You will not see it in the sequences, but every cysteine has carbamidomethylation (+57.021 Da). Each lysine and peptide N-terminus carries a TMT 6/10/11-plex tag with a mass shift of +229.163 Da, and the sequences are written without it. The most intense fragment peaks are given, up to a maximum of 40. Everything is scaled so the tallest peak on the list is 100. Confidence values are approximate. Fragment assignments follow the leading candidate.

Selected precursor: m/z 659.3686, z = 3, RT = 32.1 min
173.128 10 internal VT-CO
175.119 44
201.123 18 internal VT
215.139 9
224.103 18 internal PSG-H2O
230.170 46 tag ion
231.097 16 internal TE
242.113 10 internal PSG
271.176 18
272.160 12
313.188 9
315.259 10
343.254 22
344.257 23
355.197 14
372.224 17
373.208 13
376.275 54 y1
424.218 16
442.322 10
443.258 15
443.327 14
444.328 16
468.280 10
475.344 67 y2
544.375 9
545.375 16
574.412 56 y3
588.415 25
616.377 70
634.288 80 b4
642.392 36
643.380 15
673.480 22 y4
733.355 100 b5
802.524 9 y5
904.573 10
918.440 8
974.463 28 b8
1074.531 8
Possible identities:
  SDSDVPSGVTEVVVK (prob. 0.99)
PTMs: only the fixed ones; Monoisotopic mass: 1975.0879 Da; Precursor mass error: -2.0 ppm; Species: Homo sapiens; Specificity: one end was not made by the enzyme; Order taken from the database: S1-D4, P6-G8, V9-T10

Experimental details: The sample is from Homo sapiens. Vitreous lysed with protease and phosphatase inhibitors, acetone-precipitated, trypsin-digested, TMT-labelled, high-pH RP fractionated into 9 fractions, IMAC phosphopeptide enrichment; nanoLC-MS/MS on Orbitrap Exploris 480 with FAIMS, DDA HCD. The protease used was trypsin. Data were collected with HCD fragmentation on Orbitrap Exploris 480.